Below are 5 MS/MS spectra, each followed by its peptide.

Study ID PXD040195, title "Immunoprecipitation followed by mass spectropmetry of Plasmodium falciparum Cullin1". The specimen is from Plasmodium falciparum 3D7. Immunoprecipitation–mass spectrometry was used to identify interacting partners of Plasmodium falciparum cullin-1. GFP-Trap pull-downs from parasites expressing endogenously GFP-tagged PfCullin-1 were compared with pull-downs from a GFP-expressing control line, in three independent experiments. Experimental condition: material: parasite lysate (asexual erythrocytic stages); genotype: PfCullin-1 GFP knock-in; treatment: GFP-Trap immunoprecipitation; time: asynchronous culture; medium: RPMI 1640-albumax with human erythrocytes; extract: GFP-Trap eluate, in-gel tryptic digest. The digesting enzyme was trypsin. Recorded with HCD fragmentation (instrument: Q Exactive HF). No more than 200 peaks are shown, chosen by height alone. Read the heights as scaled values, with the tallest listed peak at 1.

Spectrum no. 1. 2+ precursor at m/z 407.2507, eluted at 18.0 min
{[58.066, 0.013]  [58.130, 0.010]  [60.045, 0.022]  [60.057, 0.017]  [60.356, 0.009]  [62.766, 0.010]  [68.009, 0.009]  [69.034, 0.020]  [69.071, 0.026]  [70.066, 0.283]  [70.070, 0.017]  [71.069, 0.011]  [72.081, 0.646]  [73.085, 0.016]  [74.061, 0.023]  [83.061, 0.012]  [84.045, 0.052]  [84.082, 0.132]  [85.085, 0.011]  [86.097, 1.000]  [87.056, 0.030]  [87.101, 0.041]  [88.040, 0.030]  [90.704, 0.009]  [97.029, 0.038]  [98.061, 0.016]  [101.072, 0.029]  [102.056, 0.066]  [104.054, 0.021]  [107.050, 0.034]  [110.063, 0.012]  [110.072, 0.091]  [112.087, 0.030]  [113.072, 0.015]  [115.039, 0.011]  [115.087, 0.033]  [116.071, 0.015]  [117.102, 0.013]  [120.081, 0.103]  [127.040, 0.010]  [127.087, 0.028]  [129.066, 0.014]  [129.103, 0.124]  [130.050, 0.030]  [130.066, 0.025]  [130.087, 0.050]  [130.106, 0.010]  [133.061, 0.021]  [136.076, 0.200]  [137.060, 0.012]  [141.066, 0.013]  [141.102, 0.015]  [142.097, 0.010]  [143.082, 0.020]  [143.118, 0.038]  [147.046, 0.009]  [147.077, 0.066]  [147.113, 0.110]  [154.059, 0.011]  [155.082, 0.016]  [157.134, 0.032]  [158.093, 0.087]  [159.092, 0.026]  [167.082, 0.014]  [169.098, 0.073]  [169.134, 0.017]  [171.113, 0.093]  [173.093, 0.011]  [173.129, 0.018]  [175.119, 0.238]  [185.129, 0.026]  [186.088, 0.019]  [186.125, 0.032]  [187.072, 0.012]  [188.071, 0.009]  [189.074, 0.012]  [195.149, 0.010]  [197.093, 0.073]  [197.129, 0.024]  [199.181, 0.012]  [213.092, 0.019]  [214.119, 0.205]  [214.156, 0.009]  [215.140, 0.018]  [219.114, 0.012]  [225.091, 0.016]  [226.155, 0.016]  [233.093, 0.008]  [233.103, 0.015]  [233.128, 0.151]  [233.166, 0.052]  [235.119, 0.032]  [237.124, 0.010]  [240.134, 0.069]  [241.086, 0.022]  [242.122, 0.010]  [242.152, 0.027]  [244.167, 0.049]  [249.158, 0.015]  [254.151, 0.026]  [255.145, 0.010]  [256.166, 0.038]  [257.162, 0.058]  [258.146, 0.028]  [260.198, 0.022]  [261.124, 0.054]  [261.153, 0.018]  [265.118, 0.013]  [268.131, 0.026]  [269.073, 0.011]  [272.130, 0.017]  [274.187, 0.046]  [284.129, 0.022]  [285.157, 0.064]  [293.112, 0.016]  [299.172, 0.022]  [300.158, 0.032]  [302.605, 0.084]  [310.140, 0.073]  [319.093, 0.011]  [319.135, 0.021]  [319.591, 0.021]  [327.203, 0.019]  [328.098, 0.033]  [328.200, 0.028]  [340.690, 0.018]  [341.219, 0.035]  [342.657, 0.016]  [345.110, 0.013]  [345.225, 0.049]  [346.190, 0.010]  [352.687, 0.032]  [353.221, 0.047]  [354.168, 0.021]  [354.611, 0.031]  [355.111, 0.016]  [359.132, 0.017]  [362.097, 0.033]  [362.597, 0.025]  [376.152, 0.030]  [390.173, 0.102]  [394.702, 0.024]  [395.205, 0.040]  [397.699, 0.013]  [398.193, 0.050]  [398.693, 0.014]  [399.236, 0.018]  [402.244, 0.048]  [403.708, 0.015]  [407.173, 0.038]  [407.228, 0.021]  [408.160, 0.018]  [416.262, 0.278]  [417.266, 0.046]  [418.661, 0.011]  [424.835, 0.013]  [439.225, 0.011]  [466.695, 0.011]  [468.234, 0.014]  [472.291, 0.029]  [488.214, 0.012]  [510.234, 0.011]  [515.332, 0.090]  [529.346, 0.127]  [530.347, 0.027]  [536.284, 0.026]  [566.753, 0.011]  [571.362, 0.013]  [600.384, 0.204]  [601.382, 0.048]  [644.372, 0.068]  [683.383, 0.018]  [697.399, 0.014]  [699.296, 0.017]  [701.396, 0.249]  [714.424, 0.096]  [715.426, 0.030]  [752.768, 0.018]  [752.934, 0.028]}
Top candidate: VNALAAVR
Confidence in the match: 0.99
Molecular formula: C35H64N12O10 | Intensity explained: 46% | Bond coverage: 7 of 7
Annotated peaks: 72.081 [imm(V)], 73.085 [imm(V) 13C], 86.097 [imm(L/I)], 87.056 [imm(N)], 87.101 [imm(L/I) 13C], 112.087 [imm(R-NH3)], 115.087 [internal AA-CO], 143.082 [internal AA], 143.118 [internal AV-CO], 157.134 [internal AL-CO], 158.093 [y1-NH3], 171.113 [internal AV], 175.119 [y1], 185.129 [internal AL], 186.088 [internal NA], 186.125 [a2], 197.093 [b2-NH3], 214.119 [b2], 242.152 [internal AAV], 256.166 [internal ALA], 257.162 [a3], 268.131 [b3-NH3], 274.187 [y2], 285.157 [b3], 299.172 [internal NAL], 327.203 [internal ALAA], 328.200 [y3-NH3], 345.225 [y3], 399.236 [y4-NH3], 416.262 [y4], 417.266 [y4 13C], 529.346 [y5], 530.347 [y5 13C], 600.384 [y6], 601.382 [y6 13C], 697.399 [y7-NH3], 714.424 [y7], 715.426 [y7 13C]

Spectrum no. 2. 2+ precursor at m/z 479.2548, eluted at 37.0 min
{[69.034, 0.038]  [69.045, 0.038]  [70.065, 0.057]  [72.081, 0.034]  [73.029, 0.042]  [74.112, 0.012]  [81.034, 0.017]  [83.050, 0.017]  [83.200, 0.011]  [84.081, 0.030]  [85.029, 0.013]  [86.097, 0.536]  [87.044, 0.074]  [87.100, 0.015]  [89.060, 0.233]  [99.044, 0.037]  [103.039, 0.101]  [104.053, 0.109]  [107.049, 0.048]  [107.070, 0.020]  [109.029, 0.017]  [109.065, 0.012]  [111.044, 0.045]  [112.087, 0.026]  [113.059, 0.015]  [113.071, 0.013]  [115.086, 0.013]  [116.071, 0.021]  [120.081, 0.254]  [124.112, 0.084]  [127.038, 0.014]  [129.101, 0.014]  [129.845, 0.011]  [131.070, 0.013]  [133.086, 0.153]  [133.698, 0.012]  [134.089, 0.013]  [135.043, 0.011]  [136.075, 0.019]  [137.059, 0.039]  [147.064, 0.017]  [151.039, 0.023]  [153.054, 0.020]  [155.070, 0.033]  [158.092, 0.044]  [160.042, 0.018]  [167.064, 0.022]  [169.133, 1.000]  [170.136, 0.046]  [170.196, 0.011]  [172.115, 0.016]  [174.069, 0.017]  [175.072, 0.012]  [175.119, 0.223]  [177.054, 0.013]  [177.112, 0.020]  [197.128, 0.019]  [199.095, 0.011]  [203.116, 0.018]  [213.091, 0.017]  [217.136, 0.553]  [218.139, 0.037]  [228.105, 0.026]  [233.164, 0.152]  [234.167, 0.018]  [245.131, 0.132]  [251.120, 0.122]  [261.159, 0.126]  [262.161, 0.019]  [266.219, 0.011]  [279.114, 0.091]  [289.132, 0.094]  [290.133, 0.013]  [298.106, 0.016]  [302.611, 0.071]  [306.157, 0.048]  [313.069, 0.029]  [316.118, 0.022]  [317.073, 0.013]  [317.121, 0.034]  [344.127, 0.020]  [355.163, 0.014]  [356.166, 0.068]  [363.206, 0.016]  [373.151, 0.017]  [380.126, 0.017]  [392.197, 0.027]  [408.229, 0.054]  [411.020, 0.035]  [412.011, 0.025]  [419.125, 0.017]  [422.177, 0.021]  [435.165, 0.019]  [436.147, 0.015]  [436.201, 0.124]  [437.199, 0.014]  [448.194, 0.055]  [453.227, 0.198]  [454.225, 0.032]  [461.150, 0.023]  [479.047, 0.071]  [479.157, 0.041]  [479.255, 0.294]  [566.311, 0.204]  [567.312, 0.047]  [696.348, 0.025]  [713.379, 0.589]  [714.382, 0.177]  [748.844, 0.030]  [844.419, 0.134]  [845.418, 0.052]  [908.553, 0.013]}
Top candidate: LMFIFMR
Confidence in the match: 0.99
Molecular formula: C46H72N10O8S2 | Intensity explained: 57% | Bond coverage: 6 of 6
Annotated peaks: 86.097 [imm(L/I)], 87.100 [imm(L/I) 13C], 104.053 [imm(M)], 112.087 [imm(R-NH3)], 120.081 [imm(F)], 158.092 [y1-NH3], 175.119 [y1], 217.136 [a2], 218.139 [a2 13C], 233.164 [internal FI-CO], 234.167 [internal FI-CO 13C], 245.131 [b2], 251.120 [internal MF-CO], 261.159 [internal FI], 262.161 [internal FI 13C], 279.114 [internal MF], 289.132 [y2-NH3], 290.133 [y2-NH3 13C], 306.157 [y2], 392.197 [b3], 408.229 [internal FIF], 436.201 [y3-NH3], 453.227 [y3], 479.255 [prec^2+], 566.311 [y4], 567.312 [y4 13C], 696.348 [y5-NH3], 713.379 [y5], 714.382 [y5 13C], 844.419 [y6], 845.418 [y6 13C]

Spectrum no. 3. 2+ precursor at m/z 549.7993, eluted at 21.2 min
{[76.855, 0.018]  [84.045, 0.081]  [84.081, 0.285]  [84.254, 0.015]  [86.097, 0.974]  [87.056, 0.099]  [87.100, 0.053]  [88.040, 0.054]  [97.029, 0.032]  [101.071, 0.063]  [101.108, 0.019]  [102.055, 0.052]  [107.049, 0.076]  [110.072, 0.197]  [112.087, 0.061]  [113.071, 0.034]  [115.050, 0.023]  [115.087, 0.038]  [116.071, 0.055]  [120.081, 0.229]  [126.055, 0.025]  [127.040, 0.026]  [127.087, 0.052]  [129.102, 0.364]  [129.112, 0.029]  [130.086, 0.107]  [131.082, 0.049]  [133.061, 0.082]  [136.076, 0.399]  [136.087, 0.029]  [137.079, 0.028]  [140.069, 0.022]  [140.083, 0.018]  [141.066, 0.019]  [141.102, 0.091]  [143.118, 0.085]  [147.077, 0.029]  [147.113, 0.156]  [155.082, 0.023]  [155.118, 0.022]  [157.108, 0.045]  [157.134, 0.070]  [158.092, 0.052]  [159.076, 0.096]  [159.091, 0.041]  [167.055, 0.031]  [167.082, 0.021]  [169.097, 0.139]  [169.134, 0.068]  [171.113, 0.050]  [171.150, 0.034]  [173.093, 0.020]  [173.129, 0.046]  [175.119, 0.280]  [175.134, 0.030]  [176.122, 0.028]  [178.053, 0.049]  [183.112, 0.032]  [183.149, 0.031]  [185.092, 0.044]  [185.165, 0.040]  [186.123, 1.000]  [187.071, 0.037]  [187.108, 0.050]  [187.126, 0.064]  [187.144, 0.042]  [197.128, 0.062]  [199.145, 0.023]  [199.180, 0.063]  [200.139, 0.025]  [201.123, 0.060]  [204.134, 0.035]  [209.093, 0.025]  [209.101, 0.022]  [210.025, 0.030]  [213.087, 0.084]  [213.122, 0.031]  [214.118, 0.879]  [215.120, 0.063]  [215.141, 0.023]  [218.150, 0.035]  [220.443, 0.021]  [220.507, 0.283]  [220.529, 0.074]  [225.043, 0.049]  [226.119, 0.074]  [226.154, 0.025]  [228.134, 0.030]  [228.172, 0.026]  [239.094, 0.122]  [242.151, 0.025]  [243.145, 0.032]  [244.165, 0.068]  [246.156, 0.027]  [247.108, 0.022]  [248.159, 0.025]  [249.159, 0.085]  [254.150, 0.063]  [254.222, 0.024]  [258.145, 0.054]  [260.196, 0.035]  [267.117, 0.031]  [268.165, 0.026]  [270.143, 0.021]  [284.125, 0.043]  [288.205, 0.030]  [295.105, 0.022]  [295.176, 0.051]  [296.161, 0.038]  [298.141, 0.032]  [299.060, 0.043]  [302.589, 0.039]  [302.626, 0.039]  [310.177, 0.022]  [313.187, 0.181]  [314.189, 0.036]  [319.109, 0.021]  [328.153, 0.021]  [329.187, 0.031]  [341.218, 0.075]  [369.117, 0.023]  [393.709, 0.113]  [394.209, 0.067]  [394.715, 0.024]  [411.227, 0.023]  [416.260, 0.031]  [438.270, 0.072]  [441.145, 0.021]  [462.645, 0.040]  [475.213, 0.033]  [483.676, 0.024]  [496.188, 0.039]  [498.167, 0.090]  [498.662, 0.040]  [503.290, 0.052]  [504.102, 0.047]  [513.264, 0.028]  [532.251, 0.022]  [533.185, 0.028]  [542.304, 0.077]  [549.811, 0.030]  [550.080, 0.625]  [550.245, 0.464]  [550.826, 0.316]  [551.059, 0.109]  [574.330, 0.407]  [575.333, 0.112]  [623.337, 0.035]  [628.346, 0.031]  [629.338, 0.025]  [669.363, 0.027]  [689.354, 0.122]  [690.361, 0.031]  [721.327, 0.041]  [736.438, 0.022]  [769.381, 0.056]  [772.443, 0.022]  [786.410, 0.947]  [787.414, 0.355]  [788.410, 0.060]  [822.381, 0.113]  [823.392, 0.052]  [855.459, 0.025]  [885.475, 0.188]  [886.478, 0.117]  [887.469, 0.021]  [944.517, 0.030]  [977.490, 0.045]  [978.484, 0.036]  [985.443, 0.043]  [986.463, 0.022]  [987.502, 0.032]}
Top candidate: NVVPDASGLAR
Confidence in the match: 0.99
Molecular formula: C46H79N15O16 | Intensity explained: 48% | Bond coverage: 8 of 10
Annotated peaks: 86.097 [imm(L/I)], 87.056 [a1], 87.100 [imm(L/I) 13C], 88.040 [imm(D)], 112.087 [imm(R-NH3)], 129.112 [imm(R)], 131.082 [internal AS-CO], 141.066 [internal AS-H2O], 143.118 [internal GL-CO], 157.108 [y1-H2O], 158.092 [y1-NH3], 159.076 [internal AS], 169.134 [internal VP-CO], 171.113 [internal GL], 171.150 [internal VV-CO], 175.119 [y1], 176.122 [y1 13C], 185.092 [internal PD-CO], 186.123 [a2], 187.071 [internal DA], 187.126 [a2 13C], 197.128 [internal VP], 199.145 [internal VV], 213.087 [internal PD], 214.118 [b2], 215.120 [b2 13C], 242.151 [internal GLA], 243.145 [y5-H2O^2+], 246.156 [y2], 258.145 [internal SGL], 284.125 [internal PDA], 295.176 [b3-H2O], 296.161 [b3-NH3], 313.187 [b3], 314.189 [b3 13C], 393.709 [y8^2+], 394.209 [y8^2+ 13C], 394.715 [y8^2+ 13C2], 416.260 [y4], 503.290 [y5], 574.330 [y6], 575.333 [y6 13C], 689.354 [y7], 690.361 [y7 13C], 769.381 [y8-NH3], 786.410 [y8], 787.414 [y8 13C], 885.475 [y9], 886.478 [y9 13C]

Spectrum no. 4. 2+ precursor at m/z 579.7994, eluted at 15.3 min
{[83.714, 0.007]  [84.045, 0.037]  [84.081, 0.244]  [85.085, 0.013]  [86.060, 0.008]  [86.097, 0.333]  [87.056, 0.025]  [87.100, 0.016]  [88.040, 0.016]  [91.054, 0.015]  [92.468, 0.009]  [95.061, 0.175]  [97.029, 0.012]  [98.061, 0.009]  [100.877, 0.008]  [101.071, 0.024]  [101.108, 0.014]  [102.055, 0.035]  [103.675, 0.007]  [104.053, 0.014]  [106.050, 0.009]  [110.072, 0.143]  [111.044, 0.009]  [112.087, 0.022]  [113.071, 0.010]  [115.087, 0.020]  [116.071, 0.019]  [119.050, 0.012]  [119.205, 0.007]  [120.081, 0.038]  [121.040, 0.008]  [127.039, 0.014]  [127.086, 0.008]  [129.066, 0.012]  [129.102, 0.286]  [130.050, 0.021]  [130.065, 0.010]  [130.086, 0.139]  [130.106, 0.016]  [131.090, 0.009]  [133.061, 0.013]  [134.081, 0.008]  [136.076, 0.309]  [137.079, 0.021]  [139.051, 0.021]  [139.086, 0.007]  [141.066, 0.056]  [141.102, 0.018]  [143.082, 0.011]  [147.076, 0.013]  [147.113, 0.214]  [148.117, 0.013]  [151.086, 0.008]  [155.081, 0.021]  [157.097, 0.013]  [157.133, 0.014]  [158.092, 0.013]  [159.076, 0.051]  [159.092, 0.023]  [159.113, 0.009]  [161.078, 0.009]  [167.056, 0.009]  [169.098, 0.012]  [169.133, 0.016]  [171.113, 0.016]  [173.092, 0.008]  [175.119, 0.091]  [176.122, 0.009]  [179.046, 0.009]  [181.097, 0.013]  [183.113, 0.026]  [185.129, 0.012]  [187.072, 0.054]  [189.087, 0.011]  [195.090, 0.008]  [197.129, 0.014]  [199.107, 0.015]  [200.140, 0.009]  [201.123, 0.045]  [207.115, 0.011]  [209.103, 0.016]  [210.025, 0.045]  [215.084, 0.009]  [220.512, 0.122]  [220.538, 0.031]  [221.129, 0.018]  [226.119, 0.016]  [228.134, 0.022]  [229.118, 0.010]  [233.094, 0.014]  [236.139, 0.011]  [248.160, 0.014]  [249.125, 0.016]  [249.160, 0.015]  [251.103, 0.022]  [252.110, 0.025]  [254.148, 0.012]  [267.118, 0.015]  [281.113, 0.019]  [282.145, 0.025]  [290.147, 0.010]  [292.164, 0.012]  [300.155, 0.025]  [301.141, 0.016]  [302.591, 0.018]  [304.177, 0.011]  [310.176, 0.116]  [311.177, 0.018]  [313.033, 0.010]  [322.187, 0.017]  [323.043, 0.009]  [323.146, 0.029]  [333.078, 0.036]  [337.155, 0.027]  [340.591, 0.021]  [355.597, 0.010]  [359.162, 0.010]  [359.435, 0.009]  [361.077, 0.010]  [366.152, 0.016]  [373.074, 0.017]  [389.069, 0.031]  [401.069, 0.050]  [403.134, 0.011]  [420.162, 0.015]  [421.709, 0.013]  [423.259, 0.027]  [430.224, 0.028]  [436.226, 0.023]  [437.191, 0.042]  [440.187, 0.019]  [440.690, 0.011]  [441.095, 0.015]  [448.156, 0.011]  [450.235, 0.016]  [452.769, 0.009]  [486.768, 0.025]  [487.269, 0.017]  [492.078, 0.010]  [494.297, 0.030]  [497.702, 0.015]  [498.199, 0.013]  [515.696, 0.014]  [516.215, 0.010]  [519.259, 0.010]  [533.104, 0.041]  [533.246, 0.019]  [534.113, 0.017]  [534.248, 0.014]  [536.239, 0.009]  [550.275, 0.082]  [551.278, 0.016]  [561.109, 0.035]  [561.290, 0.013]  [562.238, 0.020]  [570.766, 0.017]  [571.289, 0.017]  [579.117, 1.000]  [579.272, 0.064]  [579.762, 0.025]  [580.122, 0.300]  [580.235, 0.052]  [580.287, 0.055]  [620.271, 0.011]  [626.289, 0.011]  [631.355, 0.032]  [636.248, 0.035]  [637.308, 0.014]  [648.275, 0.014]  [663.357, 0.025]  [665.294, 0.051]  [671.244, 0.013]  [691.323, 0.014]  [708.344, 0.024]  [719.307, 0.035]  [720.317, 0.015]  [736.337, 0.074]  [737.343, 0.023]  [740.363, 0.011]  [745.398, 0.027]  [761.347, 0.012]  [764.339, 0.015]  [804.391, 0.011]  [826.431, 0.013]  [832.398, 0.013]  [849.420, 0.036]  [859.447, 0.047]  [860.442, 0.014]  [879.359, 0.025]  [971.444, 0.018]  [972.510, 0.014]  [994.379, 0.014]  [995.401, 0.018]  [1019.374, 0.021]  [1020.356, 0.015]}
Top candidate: ADLNNHAIYK
Confidence in the match: 0.99
Molecular formula: C51H79N15O16 | Intensity explained: 42% | Bond coverage: 8 of 9
Annotated peaks: 84.081 [imm(K-NH3)], 85.085 [imm(K-NH3) 13C], 86.097 [imm(L/I)], 87.056 [imm(N)], 87.100 [imm(L/I) 13C], 88.040 [imm(D)], 101.108 [imm(K)], 110.072 [imm(H)], 129.102 [y1-H2O], 130.086 [y1-NH3], 131.090 [y1-NH3 13C], 136.076 [imm(Y)], 137.079 [imm(Y) 13C], 147.113 [y1], 148.117 [y1 13C], 157.133 [internal AI-CO], 159.076 [a2], 185.129 [internal AI], 187.072 [b2], 200.140 [internal LN-CO], 201.123 [internal DL-CO], 209.103 [internal HA], 228.134 [internal LN], 229.118 [internal DL], 252.110 [internal NH], 282.145 [b3-H2O], 292.164 [y2-H2O], 300.155 [b3], 310.176 [y2], 311.177 [y2 13C], 322.187 [internal HAI], 323.146 [internal NHA], 366.152 [internal NNH], 421.709 [y7-NH3^2+], 423.259 [y3], 430.224 [y7^2+], 436.226 [internal NHAI], 437.191 [internal NNHA], 486.768 [y8^2+], 487.269 [y8^2+ 13C], 494.297 [y4], 571.289 [prec-NH3^2+], 631.355 [y5], 637.308 [a6], 648.275 [b6-NH3], 665.294 [b6], 708.344 [a7], 719.307 [b7-NH3], 720.317 [b7-NH3 13C], 736.337 [b7], 737.343 [b7 13C], 745.398 [y6], 832.398 [b8-NH3], 849.420 [b8], 859.447 [y7]

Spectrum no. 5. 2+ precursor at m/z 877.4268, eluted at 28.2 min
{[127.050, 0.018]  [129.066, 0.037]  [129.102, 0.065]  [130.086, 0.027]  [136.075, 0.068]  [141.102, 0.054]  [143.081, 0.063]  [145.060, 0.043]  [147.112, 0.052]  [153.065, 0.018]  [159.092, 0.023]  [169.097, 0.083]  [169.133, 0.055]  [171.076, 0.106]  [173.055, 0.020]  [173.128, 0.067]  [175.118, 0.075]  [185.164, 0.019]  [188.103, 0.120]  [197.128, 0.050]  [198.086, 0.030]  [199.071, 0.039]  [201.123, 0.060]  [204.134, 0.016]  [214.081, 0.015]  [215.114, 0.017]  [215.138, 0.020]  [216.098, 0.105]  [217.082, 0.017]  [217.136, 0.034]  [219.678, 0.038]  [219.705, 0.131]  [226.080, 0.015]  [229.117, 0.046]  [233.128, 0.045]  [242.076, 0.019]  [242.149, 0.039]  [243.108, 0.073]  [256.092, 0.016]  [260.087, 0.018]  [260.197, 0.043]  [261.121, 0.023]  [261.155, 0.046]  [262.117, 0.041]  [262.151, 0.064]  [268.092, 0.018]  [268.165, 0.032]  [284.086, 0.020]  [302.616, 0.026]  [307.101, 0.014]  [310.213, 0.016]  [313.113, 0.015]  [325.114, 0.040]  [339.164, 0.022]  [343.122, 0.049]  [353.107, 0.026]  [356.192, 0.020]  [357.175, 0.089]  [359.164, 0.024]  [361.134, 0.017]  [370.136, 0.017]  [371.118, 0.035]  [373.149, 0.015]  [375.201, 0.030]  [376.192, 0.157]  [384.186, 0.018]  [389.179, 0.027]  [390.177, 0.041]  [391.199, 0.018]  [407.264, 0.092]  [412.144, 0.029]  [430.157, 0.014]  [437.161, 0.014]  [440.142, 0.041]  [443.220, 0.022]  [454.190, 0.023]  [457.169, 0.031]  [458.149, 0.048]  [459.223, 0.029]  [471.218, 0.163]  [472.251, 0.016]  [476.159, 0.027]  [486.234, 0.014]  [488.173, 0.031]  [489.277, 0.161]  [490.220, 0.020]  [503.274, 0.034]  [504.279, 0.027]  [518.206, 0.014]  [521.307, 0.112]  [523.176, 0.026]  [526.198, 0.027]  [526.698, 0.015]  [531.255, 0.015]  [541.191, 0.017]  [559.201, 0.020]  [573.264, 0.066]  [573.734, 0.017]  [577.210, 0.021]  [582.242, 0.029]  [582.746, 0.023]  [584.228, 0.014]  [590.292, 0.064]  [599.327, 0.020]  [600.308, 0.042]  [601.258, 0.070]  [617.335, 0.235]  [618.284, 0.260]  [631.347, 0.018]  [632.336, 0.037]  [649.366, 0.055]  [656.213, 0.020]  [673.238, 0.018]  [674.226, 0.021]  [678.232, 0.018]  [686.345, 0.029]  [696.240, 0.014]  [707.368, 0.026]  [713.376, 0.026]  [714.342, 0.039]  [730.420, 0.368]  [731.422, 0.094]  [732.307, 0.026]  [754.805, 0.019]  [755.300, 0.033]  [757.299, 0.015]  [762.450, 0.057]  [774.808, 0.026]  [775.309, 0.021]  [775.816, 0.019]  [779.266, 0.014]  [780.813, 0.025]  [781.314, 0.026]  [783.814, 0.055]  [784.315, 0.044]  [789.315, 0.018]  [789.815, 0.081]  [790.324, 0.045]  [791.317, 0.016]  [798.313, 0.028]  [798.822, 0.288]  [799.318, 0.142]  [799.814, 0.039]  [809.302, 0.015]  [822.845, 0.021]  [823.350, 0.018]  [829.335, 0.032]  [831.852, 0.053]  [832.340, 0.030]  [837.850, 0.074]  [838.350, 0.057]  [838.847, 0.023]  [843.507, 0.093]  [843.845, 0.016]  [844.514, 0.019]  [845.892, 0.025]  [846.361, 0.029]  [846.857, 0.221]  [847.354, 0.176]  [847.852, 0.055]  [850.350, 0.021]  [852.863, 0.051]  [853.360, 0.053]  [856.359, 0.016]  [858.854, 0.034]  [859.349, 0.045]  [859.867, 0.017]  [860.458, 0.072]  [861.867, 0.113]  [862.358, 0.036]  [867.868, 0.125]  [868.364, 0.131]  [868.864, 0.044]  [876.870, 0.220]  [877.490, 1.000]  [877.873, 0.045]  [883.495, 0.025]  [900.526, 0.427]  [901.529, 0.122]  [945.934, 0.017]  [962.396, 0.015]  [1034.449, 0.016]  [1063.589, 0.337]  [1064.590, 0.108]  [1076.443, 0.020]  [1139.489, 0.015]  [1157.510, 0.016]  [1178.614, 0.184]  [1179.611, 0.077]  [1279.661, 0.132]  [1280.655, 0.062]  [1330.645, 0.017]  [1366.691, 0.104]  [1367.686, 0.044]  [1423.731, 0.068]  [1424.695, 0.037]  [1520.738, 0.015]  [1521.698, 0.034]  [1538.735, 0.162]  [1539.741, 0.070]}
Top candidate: NTDGSTDYGILQINSR
Confidence in the match: 0.90
Molecular formula: C72H116N22O29 | Intensity explained: 34% | Bond coverage: 13 of 15
Annotated peaks: 127.050 [internal GS-H2O], 136.075 [imm(Y)], 145.060 [internal GS], 173.055 [internal DG], 175.118 [y1], 188.103 [a2], 198.086 [b2-H2O], 199.071 [b2-NH3], 216.098 [b2], 217.082 [internal TD], 242.076 [internal DGS-H2O], 242.149 [internal LQ], 260.087 [internal DGS], 262.151 [y2], 313.113 [b3-H2O], 356.192 [internal QIN], 359.164 [y3-NH3], 361.134 [internal TDGS], 370.136 [b4-H2O], 371.118 [b4-NH3], 376.192 [y3], 457.169 [b5-H2O], 458.149 [b5-NH3], 472.251 [y4-NH3], 489.277 [y4], 559.201 [b6-NH3], 599.327 [y5-H2O], 600.308 [y5-NH3], 617.335 [y5], 673.238 [b7-H2O], 674.226 [b7-NH3], 730.420 [y6], 731.422 [y6 13C], 843.507 [y7], 844.514 [y7 13C], 883.495 [y8-NH3], 900.526 [y8], 901.529 [y8 13C], 1063.589 [y9], 1064.590 [y9 13C], 1178.614 [y10], 1179.611 [y10 13C], 1279.661 [y11], 1280.655 [y11 13C], 1366.691 [y12], 1367.686 [y12 13C], 1520.738 [y14-H2O], 1538.735 [y14], 1539.741 [y14 13C]